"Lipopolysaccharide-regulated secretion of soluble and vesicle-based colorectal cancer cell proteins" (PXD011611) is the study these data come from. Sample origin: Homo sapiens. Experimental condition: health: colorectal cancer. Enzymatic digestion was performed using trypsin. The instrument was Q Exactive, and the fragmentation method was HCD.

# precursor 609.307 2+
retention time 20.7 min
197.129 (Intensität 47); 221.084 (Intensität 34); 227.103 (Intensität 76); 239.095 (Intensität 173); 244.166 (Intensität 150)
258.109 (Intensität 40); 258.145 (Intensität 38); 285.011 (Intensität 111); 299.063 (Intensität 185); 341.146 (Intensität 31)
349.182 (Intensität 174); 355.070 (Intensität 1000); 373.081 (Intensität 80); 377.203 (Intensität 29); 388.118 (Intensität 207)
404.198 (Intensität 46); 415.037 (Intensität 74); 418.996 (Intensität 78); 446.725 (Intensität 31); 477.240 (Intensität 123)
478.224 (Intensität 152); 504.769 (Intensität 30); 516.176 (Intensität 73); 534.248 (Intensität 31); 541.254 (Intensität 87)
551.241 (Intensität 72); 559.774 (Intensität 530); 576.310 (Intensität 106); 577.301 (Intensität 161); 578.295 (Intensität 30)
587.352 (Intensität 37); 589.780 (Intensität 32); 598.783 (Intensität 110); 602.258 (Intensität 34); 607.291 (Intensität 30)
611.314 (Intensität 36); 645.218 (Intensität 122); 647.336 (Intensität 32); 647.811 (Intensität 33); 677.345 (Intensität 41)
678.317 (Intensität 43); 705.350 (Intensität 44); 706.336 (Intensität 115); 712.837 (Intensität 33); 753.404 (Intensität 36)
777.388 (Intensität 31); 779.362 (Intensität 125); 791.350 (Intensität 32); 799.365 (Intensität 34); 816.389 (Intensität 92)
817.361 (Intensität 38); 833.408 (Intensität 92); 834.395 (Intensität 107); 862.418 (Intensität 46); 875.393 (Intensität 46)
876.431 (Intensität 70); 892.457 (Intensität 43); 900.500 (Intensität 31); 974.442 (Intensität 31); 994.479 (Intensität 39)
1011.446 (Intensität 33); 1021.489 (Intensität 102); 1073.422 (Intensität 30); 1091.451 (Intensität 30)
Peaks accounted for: 244.166: y2 +PK; 404.198: y3 +C(cam); 541.254: y4 +H; 678.317: y5 +H; 779.362: y6 +T; 892.457: y7 +I; 446.725: y7²⁺; 1021.489: y8 +E; 559.774: y9²⁺ +P; 197.129: b2 +VP; 974.442: b8; 578.295: int PEITH
Candidate: VPEITHHC(cam)PK, 99%
Matched intensity: 22%
Bond coverage: 8 of 9
From protein: Cell division control protein 42 homolog (CDC42, P60953)
Protein positions: 98-107
Taxon: Homo sapiens
Measured neutral mass: 1216.599 Da
Cleavage: one end was not made by the enzyme
Order not shown by the fragments: P9-K10